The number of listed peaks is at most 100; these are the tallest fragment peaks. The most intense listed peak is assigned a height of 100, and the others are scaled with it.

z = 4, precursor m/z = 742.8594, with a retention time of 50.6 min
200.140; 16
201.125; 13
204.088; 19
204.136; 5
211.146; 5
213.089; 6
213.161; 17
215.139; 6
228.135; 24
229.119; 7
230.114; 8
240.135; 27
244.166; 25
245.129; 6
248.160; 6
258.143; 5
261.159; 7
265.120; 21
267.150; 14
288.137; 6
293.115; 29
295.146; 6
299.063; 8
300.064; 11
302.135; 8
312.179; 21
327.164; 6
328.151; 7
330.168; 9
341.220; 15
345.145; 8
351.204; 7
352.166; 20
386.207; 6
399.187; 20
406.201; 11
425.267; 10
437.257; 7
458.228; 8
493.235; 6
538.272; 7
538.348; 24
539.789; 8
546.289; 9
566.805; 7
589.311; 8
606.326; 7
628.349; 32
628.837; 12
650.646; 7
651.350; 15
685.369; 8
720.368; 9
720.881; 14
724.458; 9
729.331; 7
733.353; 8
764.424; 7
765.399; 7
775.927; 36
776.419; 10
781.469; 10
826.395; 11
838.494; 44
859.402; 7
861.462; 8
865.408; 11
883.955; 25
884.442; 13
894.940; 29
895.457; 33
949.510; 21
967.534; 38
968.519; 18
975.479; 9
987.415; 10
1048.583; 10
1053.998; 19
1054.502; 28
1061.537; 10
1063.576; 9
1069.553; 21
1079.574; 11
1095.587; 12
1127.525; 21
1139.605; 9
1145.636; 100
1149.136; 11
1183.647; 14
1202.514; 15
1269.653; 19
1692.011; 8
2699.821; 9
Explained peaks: 312.179: y2 +HR; 425.267: y3 +L; 538.348: y4 +L; 724.458: y6 +SV; 781.469: y7 +G; 261.159: y7^3; 838.494: y8 +G; 967.534: y9 +E; 1095.587: y10 +Q; 1269.653: y12 +SS; 894.940: y17^2; 1053.998: y20^2 +GTC(cam); 1127.525: y21^2 +F; 258.143: b3 +ASV; 386.207: b4 +Q; 295.146: y2-NH3; 949.510: y9-H2O; 539.789: y10-NH3^2; 240.135: b3-H2O; 330.168: int. TDI; 458.228: int. QTDI; 1054.502: y20^2 13C
Candidate: ASVQTDIFGTC(cam)PTEAVSSQEGGSVLLHR with a sodium ion in place of a proton (+21.982 Da); the site is not settled (confidence 90%)
Protein: Apolipophorin isoform X1 (LOC113521068, A0A6J1X726)
Residues: 153-180
Precursor neutral mass: 2967.408 Da

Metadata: Species of origin: Galleria mellonella. Sample conditions: material: saliva; time: larva; medium: beeswax. The peptides result from digestion with trypsin. Data were collected on Q Exactive HF.